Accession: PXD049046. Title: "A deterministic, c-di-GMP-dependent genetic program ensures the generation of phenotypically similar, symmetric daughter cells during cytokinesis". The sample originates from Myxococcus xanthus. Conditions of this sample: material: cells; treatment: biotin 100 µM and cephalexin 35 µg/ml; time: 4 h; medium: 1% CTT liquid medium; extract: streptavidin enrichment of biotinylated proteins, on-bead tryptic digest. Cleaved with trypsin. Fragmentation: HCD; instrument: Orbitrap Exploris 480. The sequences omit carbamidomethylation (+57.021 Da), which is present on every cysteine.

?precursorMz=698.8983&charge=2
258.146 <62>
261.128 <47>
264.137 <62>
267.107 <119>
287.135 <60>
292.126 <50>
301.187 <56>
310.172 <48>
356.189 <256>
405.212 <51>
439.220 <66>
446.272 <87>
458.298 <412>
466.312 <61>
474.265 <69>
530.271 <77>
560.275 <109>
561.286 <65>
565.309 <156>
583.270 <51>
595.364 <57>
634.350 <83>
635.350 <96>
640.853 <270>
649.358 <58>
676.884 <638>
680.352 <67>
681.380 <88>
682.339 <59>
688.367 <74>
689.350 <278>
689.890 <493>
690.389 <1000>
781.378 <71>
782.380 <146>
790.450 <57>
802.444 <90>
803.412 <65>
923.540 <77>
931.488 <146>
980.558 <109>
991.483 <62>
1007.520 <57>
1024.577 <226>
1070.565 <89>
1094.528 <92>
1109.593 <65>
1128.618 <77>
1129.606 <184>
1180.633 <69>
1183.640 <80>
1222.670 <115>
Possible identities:
  VPLREISQTPTR (0.99)
Mods: none
Formula: C60H105N19O19
Theoretical neutral mass: 1395.7834 Da
Precursor mass error: -1.0 ppm
Cleavages seen: 7 of 11
From protein: Phosphomethylpyrimidine synthase (thiC, Q1D4L3)
Observed mass: 1395.782 Da
Peak labels: 690.389 -> prec-NH3^2, 689.890 -> prec-H2O^2, 689.350 -> y6, 640.853 -> y11-NH3^2, 356.189 -> y3-NH3, 1024.577 -> b9, 931.488 -> y8, 1222.670 -> b11, 802.444 -> y7, 1070.565 -> y9-NH3, 1183.640 -> y10-NH3, 923.540 -> b8, 474.265 -> y4, 466.312 -> b4, 649.358 -> y11^2, 595.364 -> b5